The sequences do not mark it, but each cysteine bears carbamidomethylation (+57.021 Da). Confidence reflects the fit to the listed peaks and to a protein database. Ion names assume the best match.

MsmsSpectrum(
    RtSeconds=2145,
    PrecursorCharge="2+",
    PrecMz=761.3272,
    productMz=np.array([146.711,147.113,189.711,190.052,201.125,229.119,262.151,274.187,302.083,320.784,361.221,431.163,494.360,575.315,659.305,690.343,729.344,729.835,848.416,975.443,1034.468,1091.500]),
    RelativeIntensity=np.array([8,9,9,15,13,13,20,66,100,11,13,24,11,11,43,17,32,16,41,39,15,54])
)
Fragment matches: y2 at 262.151 | y3 at 361.221 | y5 at 575.315 | y6 at 690.343 | y8 at 848.416 | y10 at 1034.468 | y11 at 1091.500 | y13²⁺ at 659.305 | b4 at 431.163
Best match: M[+15.9949]GPEGGESADDVVSR (confidence 0.99)
Mass error: -1.0 ppm | Precursor neutral mass: 1520.640 Da | Cleavage: one end was not made by the enzyme

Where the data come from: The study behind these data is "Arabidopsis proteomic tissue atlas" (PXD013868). Derived from Arabidopsis thaliana. Sample details: strain: Columbia-0; genotype: wild type. The digesting enzyme was trypsin. MS2 spectra: HCD, acquired on Q Exactive HF.